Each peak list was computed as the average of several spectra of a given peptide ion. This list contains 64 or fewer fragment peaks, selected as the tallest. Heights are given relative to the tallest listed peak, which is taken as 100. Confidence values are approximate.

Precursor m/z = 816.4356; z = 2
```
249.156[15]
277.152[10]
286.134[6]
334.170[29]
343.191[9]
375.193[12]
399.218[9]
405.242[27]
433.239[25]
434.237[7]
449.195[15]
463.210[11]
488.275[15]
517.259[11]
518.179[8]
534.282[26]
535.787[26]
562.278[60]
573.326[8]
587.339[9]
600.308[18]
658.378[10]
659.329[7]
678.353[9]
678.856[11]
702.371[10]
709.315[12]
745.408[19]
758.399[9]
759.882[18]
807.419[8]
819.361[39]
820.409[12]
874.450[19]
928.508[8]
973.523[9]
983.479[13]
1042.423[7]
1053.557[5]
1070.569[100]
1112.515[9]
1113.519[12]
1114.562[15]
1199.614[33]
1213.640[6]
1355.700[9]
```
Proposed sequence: LYGVEPVESAVLNGGK
Estimated confidence: 0.99
Molecular formula: C73H118N18O24 | Bonds covered: 12 of 15 | Source protein: Cysteine synthase (P80608) | Order taken from the database: N13-K16
Peak annotations:
```
249.156[15] a(2)
277.152[10] b(2)
286.134[6] int(GVE)
334.170[29] b(3)
343.191[9] none
375.193[12] y(4)
399.218[9] none
405.242[27] a(4)
433.239[25] b(4)
434.237[7] b(4)+i
449.195[15] int(YGVE)
463.210[11] none
488.275[15] y(5)
517.259[11] none
518.179[8] none
534.282[26] a(5)
535.787[26] y(11)²⁺
562.278[60] b(5)
573.326[8] none
587.339[9] y(6)
600.308[18] y(12)²⁺
658.378[10] y(7)
659.329[7] b(6)
678.353[9] y(14)²⁺
678.856[11] y(14)²⁺+i
702.371[10] none
709.315[12] none
745.408[19] y(8)
758.399[9] b(7)
759.882[18] y(15)²⁺
807.419[8] precursor-H2O²⁺
819.361[39] none
820.409[12] none
874.450[19] y(9)
928.508[8] none
973.523[9] y(10)
983.479[13] none
1042.423[7] none
1053.557[5] none
1070.569[100] y(11)
1112.515[9] none
1113.519[12] none
1114.562[15] none
1199.614[33] y(12)
1213.640[6] none
1355.700[9] y(14)
```

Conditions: Sample organism: Zea mays. The fragments were produced by CID.